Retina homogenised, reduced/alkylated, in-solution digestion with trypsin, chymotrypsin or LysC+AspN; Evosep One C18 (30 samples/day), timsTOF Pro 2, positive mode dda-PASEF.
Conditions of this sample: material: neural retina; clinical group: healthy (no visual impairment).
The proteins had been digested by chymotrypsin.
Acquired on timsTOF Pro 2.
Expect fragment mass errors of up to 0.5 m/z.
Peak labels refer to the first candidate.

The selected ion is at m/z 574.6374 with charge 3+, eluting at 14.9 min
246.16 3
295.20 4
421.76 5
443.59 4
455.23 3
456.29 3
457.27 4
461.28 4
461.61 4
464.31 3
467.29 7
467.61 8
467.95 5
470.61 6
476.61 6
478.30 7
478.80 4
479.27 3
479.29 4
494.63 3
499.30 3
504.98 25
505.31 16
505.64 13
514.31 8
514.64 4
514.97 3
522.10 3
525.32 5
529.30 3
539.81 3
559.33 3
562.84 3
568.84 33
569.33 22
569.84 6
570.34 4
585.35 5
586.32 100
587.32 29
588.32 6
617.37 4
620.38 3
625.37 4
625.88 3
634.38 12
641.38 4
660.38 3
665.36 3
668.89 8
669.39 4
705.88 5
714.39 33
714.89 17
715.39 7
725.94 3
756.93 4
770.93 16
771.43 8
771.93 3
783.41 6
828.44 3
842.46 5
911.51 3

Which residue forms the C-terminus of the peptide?
Y (tyrosine).

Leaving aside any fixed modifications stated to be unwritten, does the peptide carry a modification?
Yes. Mods: carbamidomethylation on C13.

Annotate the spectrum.
295.20 -> y2, 455.23 -> y3, 586.32 -> b6, 587.32 -> b6 13C, 634.38 -> b12++, 714.39 -> b13++, 770.93 -> b14++, 783.41 -> y6, 911.51 -> y7

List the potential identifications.
GRLGSDPQKKTVC[+57.0215]IY
Match confidence: 99%

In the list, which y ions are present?
y2, y3, y6 and y7.